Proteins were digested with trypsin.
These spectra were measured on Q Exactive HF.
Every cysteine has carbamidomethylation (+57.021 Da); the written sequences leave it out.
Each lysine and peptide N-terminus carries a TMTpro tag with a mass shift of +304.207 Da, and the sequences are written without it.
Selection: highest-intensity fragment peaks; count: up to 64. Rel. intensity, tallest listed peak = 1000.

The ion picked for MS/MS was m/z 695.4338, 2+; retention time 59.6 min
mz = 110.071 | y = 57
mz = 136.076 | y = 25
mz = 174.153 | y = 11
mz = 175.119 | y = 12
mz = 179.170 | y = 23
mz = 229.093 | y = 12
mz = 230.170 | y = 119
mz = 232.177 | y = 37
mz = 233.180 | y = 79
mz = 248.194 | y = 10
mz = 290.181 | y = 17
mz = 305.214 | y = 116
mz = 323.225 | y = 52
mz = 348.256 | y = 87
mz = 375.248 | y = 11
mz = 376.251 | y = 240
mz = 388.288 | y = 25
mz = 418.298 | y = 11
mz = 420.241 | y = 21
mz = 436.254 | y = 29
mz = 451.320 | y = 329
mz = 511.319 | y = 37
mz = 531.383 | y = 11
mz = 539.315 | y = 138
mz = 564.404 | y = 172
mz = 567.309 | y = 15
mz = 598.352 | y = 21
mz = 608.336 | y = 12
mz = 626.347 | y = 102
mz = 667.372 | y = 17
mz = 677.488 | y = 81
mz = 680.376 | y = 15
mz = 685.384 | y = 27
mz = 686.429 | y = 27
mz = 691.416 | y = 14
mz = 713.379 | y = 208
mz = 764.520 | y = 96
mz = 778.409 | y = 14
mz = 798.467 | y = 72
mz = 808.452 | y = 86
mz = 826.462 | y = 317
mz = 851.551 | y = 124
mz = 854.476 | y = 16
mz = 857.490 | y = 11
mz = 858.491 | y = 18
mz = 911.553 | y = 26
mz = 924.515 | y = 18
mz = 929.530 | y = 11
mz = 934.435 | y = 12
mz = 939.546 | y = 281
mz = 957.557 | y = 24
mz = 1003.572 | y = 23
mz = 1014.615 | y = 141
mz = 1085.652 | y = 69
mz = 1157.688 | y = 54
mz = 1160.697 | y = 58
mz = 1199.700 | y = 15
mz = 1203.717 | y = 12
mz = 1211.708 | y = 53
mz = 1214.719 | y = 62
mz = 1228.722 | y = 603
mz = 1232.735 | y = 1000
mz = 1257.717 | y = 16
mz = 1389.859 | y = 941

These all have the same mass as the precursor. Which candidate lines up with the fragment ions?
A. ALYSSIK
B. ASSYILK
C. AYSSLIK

C
Number of matched b and y ions: 6 for A, 8 for B and 12 for C.

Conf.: 0.99
Peak labels: 451.320 = y1 +K, 564.404 = y2 +I, 677.488 = y3 +L, 764.520 = y4 +S, 851.551 = y5 +S, 1014.615 = y6 +Y, 376.251 = b1 +A, 539.315 = b2 +Y, 626.347 = b3 +S, 713.379 = b4 +S, 826.462 = b5 +L, 939.546 = b6 +I, 608.336 = b3-H2O, 808.452 = b5-H2O, 348.256 = a1, 511.319 = a2, 598.352 = a3, 685.384 = a4, 798.467 = a5, 911.553 = a6, 686.429 = parent-H2O(2+), 1389.859 = parent, 136.076 = immonium Y, 305.214 = tag ion